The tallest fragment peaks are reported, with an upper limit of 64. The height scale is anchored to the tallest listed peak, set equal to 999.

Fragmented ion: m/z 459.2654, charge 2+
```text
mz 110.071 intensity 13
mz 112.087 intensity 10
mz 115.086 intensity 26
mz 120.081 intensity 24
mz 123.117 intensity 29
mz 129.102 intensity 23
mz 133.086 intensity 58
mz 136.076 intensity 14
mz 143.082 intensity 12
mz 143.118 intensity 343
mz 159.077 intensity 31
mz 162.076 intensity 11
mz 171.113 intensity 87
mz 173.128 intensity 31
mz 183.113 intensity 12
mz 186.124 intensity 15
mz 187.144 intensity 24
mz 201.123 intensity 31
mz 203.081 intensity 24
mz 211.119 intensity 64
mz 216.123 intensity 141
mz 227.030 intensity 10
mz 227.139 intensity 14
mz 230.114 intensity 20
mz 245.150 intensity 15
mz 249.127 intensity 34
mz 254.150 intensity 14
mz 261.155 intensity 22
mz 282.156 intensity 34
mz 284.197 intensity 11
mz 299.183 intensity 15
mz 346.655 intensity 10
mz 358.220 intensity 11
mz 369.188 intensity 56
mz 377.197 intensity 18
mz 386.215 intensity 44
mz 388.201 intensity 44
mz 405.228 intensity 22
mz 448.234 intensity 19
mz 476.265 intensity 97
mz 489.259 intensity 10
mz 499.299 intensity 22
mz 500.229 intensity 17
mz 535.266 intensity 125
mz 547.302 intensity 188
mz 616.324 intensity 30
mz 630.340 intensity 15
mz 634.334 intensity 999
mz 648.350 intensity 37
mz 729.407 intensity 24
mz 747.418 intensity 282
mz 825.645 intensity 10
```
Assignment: GLISAARMV [almost certain, 99%]
Chemical formula: C39H72N12O11S
Error: -0.2 ppm
Intensity explained: 73%
Bonds covered: 6 of 8
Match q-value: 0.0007
Observed mass: 916.516 Da
Residues whose order the peaks leave open: G1-L2, M8-V9
Identified fragments:
y6: 634.334
a2: 143.118
y7: 747.418
y5: 547.302
y4: 476.265
b2: 171.113
int. SAAR: 386.215
y3-NH3: 388.201
y2: 249.127
int. IS: 201.123
int. IS-CO: 173.128
int. SA: 159.077
y6-H2O: 616.324
int. AA-CO: 115.086
y7-H2O: 729.407
y3: 405.228
int. SAA: 230.114
int. AAR: 299.183
int. AA: 143.082
int. IS-H2O: 183.113
b3: 284.197
R-NH3 immonium: 112.087

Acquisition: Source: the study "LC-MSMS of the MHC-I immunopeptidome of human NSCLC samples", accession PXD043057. Species of origin: Homo sapiens. Experimental condition: material: lung tumor tissue; clinical group: non-small cell lung carcinoma; extract: MHC class I immunoprecipitation (W6/32), eluted peptides. Peptides analyzed as is, no protease digest. The instrument was orbitrap.